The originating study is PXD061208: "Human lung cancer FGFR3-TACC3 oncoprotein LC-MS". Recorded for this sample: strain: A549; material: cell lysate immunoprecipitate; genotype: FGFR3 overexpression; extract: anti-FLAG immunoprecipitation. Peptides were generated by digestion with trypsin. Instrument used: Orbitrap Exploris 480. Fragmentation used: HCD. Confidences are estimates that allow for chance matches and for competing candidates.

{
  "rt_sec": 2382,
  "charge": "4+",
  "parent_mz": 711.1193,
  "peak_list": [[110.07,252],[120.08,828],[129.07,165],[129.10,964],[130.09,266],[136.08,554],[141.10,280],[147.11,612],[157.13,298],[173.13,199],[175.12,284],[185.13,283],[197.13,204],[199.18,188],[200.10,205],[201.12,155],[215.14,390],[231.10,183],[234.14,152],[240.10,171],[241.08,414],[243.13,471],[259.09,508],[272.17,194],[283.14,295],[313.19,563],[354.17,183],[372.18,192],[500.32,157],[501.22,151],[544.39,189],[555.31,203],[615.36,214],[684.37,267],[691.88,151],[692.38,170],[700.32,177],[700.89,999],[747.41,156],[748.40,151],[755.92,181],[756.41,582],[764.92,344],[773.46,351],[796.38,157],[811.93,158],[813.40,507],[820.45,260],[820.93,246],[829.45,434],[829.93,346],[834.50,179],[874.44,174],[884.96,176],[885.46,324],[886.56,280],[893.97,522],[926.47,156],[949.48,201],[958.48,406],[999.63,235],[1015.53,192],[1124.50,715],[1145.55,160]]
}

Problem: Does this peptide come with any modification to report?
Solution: No.

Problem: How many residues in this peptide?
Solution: Residues: 24.

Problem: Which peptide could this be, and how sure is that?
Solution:
  IAQLEEELEEEQGNTELINDRLKK - highly likely

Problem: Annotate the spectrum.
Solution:
129.10,y(1)-H2O
130.09,y(1)-NH3
147.11,y(1)
157.13,a(2)
185.13,b(2)
200.10,int AQ
215.14,int LE-CO
231.10,int TE
241.08,int EE-H2O
243.13,int LE
259.09,int EE
313.19,b(3)
354.17,int LEE-H2O
372.18,int LEE
500.32,y(8)²⁺
501.22,int LEEE
544.39,y(4)
555.31,b(5)
615.36,y(10)²⁺
684.37,b(6)
691.88,y(12)-H2O²⁺
692.38,y(12)-NH3²⁺
700.89,y(12)²⁺
755.92,y(13)-H2O²⁺
756.41,y(13)-NH3²⁺
764.92,y(13)²⁺
773.46,y(6)
796.38,b(7)-NH3
813.40,b(7)
820.45,y(14)-H2O²⁺
820.93,y(14)-NH3²⁺
829.45,y(14)²⁺
884.96,y(15)-H2O²⁺
885.46,y(15)-NH3²⁺
893.97,y(15)²⁺
926.47,b(8)
949.48,y(16)-H2O²⁺
958.48,y(16)²⁺
999.63,y(8)

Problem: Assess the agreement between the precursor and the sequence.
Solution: Calc. m/z 711.1174, error +2.7 ppm.

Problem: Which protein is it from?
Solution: Myosin-9 (MYH9, P35579), residues 1731 to 1754.